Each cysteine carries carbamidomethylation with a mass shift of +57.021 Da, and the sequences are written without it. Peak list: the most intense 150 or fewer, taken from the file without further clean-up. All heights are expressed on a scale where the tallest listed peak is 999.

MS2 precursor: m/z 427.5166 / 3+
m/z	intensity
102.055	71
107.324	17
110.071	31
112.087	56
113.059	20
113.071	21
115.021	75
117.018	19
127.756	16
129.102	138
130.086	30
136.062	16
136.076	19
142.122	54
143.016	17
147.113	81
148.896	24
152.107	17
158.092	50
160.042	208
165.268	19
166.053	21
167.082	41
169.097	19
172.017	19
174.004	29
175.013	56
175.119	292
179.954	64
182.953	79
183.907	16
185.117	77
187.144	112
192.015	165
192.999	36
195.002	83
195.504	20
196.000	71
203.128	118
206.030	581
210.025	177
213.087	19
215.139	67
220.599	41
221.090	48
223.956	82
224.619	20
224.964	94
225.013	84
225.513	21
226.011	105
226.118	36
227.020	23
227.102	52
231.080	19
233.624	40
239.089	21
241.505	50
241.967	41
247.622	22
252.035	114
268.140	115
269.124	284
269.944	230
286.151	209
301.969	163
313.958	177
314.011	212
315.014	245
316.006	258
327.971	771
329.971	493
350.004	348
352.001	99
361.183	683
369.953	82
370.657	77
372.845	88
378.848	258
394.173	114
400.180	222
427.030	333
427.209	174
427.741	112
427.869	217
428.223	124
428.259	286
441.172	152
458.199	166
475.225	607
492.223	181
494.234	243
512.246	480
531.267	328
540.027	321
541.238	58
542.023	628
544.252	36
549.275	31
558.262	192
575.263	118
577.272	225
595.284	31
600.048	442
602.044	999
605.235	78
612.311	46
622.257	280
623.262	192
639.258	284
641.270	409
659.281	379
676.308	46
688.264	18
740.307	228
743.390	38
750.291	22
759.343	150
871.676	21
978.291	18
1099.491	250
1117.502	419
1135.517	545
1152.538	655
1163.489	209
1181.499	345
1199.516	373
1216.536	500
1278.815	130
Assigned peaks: 175.119 is y1+, 361.183 is y3+, 475.225 is y4+, 622.257 is y5+, 286.151 is b2+, 512.246 is b4+, 659.281 is b5+, 158.092 is y1-NH3+, 458.199 is y4-NH3+, 558.262 is y5-CH4SO+, 605.235 is y5-NH3+, 268.140 is b2-H2O+, 269.124 is b2-NH3+, 494.234 is b4-H2O+, 247.622 is b4-H2O++, 595.284 is b5-CH4SO+, 641.270 is b5-H2O+, 102.055 is a1+, 112.087 is R-NH3 immonium, 623.262 is y5+ 13C
Assignment: ERPEM[Oxidation]M[Oxidation]NGER
Match confidence: very high
Elemental formula: C48H81N17O20S2
Theoretical neutral mass: 1279.5285 Da
Mass error: -0.4 ppm
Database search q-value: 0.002
Order not shown by the fragments: E1-R2, P3-E4, G8-E9

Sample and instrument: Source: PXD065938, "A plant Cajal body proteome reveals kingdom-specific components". Organism: Nicotiana benthamiana. Experimental condition: material: leaf nuclear fractions and isolated Cajal bodies; extract: fluorescence-activated sorted nuclei and particles, crosslink reversed; method: label-free, Orbitrap Exploris 480, top20 HCD; pooled peak list. The protein sample was treated with trypsin for digestion. Fragment peaks have been charge-reduced to 1+ wherever their charge could be determined.